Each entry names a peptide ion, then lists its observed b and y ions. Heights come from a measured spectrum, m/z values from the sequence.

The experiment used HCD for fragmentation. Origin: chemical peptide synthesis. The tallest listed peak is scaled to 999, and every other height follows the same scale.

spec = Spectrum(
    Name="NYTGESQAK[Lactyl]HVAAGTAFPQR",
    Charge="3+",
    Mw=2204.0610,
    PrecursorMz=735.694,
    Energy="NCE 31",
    mz=np.array([175.119, 278.114, 303.178, 379.161, 400.230, 436.183, 509.277, 547.299, 618.336, 644.302, 652.257, 679.820, 776.405, 777.413, 847.442, 903.426, 913.961, 918.479, 964.485, 1017.548, 1154.607, 1287.596, 1354.723, 1425.760]),
    h=np.array([999, 837, 32, 285, 321, 14, 45, 247, 325, 174, 30, 156, 344, 321, 290, 98, 637, 472, 765, 346, 342, 459, 222, 18]),
    annotation=["y1", "b2", "y2", "b3", "y3", "b4", "y10^2", "y4", "y5", "b11^2", "b6", "b12^2", "y7", "y14^2", "y8", "b17^2", "y17^2", "y9", "y18^2", "y10", "y11", "b11", "y12", "y13"]
)

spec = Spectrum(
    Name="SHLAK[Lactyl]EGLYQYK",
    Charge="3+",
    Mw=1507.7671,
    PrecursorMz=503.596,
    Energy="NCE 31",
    mz=np.array([147.113, 225.098, 301.153, 305.171, 310.176, 338.182, 357.695, 369.693, 386.205, 398.203, 409.219, 438.235, 454.745, 536.277, 550.785, 600.306, 601.298, 609.336, 711.375, 714.382, 738.378, 771.404, 795.400, 900.446, 908.484, 1071.547, 1100.562]),
    h=np.array([715, 682, 131, 208, 539, 868, 57, 46, 30, 70, 487, 337, 58, 4, 36, 49, 999, 490, 13, 374, 117, 539, 274, 135, 64, 21, 7]),
    annotation=["y1", "b2", "y4^2", "b5^2", "y2", "b3", "y5^2", "b6^2", "y6^2", "b7^2", "b4", "y3", "b8^2", "b9^2", "y8^2", "b10^2", "y4", "b5", "y11^2", "y5", "b6", "y6", "b7", "y7", "b8", "b9", "y8"]
)

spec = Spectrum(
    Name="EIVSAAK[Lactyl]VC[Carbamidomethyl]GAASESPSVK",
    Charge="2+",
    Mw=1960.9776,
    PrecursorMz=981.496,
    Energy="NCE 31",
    mz=np.array([147.113, 243.134, 246.181, 333.213, 342.202, 429.234, 430.266, 500.271, 515.766, 517.298, 571.309, 646.341, 731.864, 733.373, 771.425, 804.410, 870.493, 875.447, 932.468, 1191.567, 1316.651]),
    h=np.array([113, 999, 67, 41, 358, 215, 822, 247, 16, 257, 410, 78, 88, 161, 261, 356, 22, 69, 614, 27, 80]),
    annotation=["y1", "b2", "y2", "y3", "b3", "b4", "y4", "b5", "b9^2", "y5", "b6", "y6", "y14^2", "y7", "b7", "y8", "b8", "y9", "y10", "y12", "b13"]
)

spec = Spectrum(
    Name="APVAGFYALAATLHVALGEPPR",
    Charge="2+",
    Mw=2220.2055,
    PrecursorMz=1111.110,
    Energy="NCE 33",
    mz=np.array([169.097, 175.119, 268.166, 272.172, 339.203, 396.224, 498.267, 890.477]),
    h=np.array([368, 999, 463, 476, 212, 290, 334, 252]),
    annotation=["b2", "y1", "b3", "y2", "b4", "b5", "y4", "b9"]
)

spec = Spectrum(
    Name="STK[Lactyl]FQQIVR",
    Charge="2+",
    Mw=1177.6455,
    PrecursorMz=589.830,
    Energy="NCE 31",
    mz=np.array([175.119, 189.087, 274.187, 387.271, 389.203, 395.732, 453.240, 495.790, 515.330, 536.271, 546.314, 643.389, 790.457, 792.389, 905.473, 990.573, 1091.621]),
    h=np.array([654, 167, 229, 144, 233, 24, 21, 118, 331, 41, 44, 581, 999, 43, 10, 422, 10]),
    annotation=["y1", "b2", "y2", "y3", "b3", "y6^2", "b7^2", "y7^2", "y4", "b4", "y8^2", "y5", "y6", "b6", "b7", "y7", "y8"]
)

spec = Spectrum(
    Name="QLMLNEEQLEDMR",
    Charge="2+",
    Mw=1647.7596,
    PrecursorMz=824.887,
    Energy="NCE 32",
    mz=np.array([175.119, 242.150, 306.159, 373.190, 421.186, 460.711, 550.229, 600.317, 663.313, 791.372, 920.414, 1049.457, 1099.545, 1163.500, 1228.588, 1276.584, 1407.624, 1520.708]),
    h=np.array([999, 919, 978, 723, 181, 67, 374, 10, 258, 261, 386, 506, 81, 656, 26, 539, 600, 11]),
    annotation=["y1", "b2", "y2", "b3", "y3", "y7^2", "y4", "b5", "y5", "y6", "y7", "y8", "b9", "y9", "b10", "y10", "y11", "y12"]
)

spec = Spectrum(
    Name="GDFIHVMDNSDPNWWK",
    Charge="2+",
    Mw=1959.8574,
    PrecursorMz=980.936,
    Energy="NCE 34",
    mz=np.array([147.113, 173.056, 320.124, 333.192, 433.208, 519.271, 570.267, 633.314, 669.336, 730.367, 764.836, 800.376, 845.394, 915.403, 932.426, 1029.446, 1046.469, 1116.478, 1161.496, 1231.505, 1292.536, 1391.605, 1442.600, 1528.664, 1628.680]),
    h=np.array([137, 13, 408, 411, 63, 238, 652, 89, 541, 999, 45, 122, 50, 103, 36, 72, 76, 57, 62, 412, 248, 201, 181, 110, 39]),
    annotation=["y1", "b2", "b3", "y2", "b4", "y3", "b5", "y4", "b6", "y5", "y12^2", "b7", "y6", "b8", "y7", "b9", "y8", "b10", "y9", "b11", "y10", "y11", "b13", "y12", "b14"]
)

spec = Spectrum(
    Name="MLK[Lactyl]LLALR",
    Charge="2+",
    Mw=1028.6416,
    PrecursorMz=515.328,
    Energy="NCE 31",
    mz=np.array([175.119, 245.132, 288.203, 359.240, 393.266, 445.248, 449.808, 472.324, 558.332, 585.408, 785.524, 898.608]),
    h=np.array([465, 90, 91, 159, 182, 228, 134, 656, 45, 675, 999, 294]),
    annotation=["y1", "b2", "y2", "y3", "y6^2", "b3", "y7^2", "y4", "b4", "y5", "y6", "y7"]
)

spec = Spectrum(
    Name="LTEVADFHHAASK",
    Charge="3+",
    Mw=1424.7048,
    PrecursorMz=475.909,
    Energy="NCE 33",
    mz=np.array([147.113, 215.139, 234.145, 257.143, 305.182, 325.672, 376.219, 399.206, 456.720, 492.238, 513.278, 514.287, 541.773, 606.294, 650.337, 797.405, 912.432, 913.441, 983.469, 1082.538]),
    h=np.array([965, 603, 534, 95, 439, 209, 323, 274, 295, 631, 913, 195, 421, 201, 506, 469, 469, 251, 999, 252]),
    annotation=["y1", "b2", "y2", "y5^2", "y3", "y6^2", "y4", "y7^2", "y8^2", "y9^2", "y5", "b5", "y10^2", "y11^2", "y6", "y7", "y8", "b8", "y9", "y10"]
)

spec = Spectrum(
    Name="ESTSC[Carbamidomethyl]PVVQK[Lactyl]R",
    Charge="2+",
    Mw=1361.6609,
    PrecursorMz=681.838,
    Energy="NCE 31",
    mz=np.array([175.119, 217.082, 318.130, 375.235, 399.745, 405.162, 503.294, 594.782, 602.362, 701.430, 798.483, 988.440]),
    h=np.array([200, 51, 14, 66, 120, 16, 174, 3, 175, 46, 999, 8]),
    annotation=["y1", "b2", "b3", "y2", "y6^2", "b4", "y3", "b10^2", "y4", "y5", "y6", "b9"]
)

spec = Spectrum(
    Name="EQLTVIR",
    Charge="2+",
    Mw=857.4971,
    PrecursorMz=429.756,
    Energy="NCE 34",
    mz=np.array([175.119, 244.663, 258.108, 288.203, 301.205, 387.271, 488.319, 601.403, 729.462]),
    h=np.array([691, 26, 93, 798, 58, 109, 827, 999, 46]),
    annotation=["y1", "y4^2", "b2", "y2", "y5^2", "y3", "y4", "y5", "y6"]
)